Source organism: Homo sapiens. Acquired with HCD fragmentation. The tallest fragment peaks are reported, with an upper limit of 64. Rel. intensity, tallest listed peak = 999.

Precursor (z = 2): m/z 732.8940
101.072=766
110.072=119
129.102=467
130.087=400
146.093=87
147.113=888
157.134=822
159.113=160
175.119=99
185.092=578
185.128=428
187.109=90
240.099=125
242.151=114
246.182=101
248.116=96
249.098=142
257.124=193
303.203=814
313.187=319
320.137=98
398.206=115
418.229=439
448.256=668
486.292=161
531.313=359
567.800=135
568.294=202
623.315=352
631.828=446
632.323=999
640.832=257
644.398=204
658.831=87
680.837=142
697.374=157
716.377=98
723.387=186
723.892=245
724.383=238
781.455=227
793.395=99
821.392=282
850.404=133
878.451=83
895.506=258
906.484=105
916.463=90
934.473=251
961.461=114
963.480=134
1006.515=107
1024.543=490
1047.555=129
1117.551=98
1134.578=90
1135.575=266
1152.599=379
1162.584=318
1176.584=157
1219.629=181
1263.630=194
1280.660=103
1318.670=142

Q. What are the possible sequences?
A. ALQQENHIIDGVK (firm, 99%)

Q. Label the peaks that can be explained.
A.
101.07: Imm-Q
110.07: Imm-H
129.10: y1-H2O
130.09: y1-NH3
147.11: y1
157.13: a2
185.13: b2
242.15: int LQ
246.18: y2
257.12: int QQ
303.20: y3
313.19: b3
418.23: y4
448.26: y8(2+)
531.31: y5
567.80: y10-H2O(2+)
568.29: y10-NH3(2+)
631.83: y11-H2O(2+)
632.32: y11-NH3(2+)
640.83: y11(2+)
644.40: y6
697.37: y12(2+)
723.89: precursor-H2O(2+)
724.38: precursor-NH3(2+)
781.46: y7
793.40: a7
821.39: b7
895.51: y8
906.48: a8
916.46: b8-H2O
934.47: b8
1024.54: y9
1047.56: b9
1134.58: y10-H2O
1135.58: y10-NH3
1152.60: y10
1162.58: b10
1263.63: y11-NH3
1280.66: y11
1318.67: b12